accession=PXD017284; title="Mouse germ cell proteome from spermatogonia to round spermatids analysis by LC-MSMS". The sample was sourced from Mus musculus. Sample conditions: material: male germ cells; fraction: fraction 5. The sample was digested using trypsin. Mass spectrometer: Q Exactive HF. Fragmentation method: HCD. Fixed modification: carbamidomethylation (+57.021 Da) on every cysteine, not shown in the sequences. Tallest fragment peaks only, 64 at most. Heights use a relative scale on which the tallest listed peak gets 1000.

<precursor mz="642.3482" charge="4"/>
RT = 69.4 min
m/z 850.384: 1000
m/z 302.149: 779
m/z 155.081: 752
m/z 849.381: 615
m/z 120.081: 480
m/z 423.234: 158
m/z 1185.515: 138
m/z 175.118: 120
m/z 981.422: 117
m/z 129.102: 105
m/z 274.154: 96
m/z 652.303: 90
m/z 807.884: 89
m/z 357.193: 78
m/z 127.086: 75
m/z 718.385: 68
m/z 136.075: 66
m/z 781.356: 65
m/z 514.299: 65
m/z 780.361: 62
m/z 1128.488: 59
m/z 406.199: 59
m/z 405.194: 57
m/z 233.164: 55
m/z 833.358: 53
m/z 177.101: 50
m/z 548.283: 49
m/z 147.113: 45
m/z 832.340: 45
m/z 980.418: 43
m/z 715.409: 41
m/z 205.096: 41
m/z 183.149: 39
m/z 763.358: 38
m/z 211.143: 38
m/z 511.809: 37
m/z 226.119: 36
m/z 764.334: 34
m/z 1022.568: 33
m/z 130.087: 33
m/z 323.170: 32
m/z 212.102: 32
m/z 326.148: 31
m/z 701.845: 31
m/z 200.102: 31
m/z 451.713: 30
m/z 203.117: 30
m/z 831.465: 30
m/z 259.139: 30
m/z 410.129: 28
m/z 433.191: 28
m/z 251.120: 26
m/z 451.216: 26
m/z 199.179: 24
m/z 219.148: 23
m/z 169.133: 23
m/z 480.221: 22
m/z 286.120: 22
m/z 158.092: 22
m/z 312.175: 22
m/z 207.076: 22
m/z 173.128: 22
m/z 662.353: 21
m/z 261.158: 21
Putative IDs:
* GAAAAAAGQAGTVPPGAPGAPPLPGMAIVK | 0.60
Observed mass: 2565.364 Da
Ions assigned:
m/z 850.384: 1000 "none"
m/z 302.149: 779 "none"
m/z 155.081: 752 "none"
m/z 849.381: 615 "none"
m/z 120.081: 480 "none"
m/z 423.234: 158 "none"
m/z 1185.515: 138 "none"
m/z 175.118: 120 "none"
m/z 981.422: 117 "none"
m/z 129.102: 105 "y1-18"
m/z 274.154: 96 "none"
m/z 652.303: 90 "b9-17"
m/z 807.884: 89 "none"
m/z 357.193: 78 "none"
m/z 127.086: 75 "none"
m/z 718.385: 68 "none"
m/z 136.075: 66 "none"
m/z 781.356: 65 "none"
m/z 514.299: 65 "none"
m/z 780.361: 62 "b11-17"
m/z 1128.488: 59 "none"
m/z 406.199: 59 "none"
m/z 405.194: 57 "none"
m/z 233.164: 55 "none"
m/z 833.358: 53 "none"
m/z 177.101: 50 "none"
m/z 548.283: 49 "none"
m/z 147.113: 45 "y1"
m/z 832.340: 45 "none"
m/z 980.418: 43 "none"
m/z 715.409: 41 "y7"
m/z 205.096: 41 "none"
m/z 183.149: 39 "none"
m/z 763.358: 38 "none"
m/z 211.143: 38 "none"
m/z 511.809: 37 "y10^2+"
m/z 226.119: 36 "none"
m/z 764.334: 34 "none"
m/z 1022.568: 33 "none"
m/z 130.087: 33 "y1-17"
m/z 323.170: 32 "none"
m/z 212.102: 32 "none"
m/z 326.148: 31 "none"
m/z 701.845: 31 "none"
m/z 200.102: 31 "b3"
m/z 451.713: 30 "none"
m/z 203.117: 30 "none"
m/z 831.465: 30 "none"
m/z 259.139: 30 "none"
m/z 410.129: 28 "none"
m/z 433.191: 28 "none"
m/z 251.120: 26 "none"
m/z 451.216: 26 "none"
m/z 199.179: 24 "none"
m/z 219.148: 23 "none"
m/z 169.133: 23 "none"
m/z 480.221: 22 "none"
m/z 286.120: 22 "none"
m/z 158.092: 22 "none"
m/z 312.175: 22 "none"
m/z 207.076: 22 "none"
m/z 173.128: 22 "none"
m/z 662.353: 21 "none"
m/z 261.158: 21 "none"